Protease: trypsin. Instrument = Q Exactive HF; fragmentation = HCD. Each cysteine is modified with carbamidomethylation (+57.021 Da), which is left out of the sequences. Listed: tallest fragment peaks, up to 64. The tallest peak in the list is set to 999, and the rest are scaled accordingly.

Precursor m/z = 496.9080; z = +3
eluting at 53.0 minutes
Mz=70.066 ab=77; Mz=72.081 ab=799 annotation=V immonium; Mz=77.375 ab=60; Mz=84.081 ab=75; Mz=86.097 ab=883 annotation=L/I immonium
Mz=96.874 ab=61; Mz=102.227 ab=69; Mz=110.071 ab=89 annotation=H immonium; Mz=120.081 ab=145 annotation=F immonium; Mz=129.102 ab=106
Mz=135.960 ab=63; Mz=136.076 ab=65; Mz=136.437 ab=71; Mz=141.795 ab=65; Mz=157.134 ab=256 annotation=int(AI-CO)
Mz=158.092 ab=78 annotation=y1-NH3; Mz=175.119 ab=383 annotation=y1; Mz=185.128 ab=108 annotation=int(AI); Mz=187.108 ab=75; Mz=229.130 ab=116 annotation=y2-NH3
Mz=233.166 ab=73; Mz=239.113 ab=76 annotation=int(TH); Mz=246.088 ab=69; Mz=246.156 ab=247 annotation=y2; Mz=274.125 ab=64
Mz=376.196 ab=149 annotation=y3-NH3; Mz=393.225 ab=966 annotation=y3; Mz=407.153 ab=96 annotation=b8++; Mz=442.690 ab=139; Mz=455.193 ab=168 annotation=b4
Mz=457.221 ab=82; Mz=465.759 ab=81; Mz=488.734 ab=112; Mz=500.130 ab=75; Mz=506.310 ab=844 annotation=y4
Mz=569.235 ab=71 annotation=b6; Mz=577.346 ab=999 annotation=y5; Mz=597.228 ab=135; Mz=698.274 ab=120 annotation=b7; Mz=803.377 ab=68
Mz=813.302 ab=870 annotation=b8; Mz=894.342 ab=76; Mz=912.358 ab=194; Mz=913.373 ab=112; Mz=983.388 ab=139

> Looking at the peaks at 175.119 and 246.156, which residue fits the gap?
The residue mass of alanine (A) is 71.037, which matches the gap of 71.037.

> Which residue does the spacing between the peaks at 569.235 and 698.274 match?
Delta = 129.039; match: glutamate (E) (residue mass 129.043).

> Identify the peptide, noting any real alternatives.
SETHGGEDVAIFAR (confident, 99%)

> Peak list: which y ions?
y1, y2, y3, y4 and y5.

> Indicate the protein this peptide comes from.
Intestinal-type alkaline phosphatase (Iap, P24822, Mus musculus), residues 447 to 460; the same sequence is also encoded elsewhere (other genes: 2).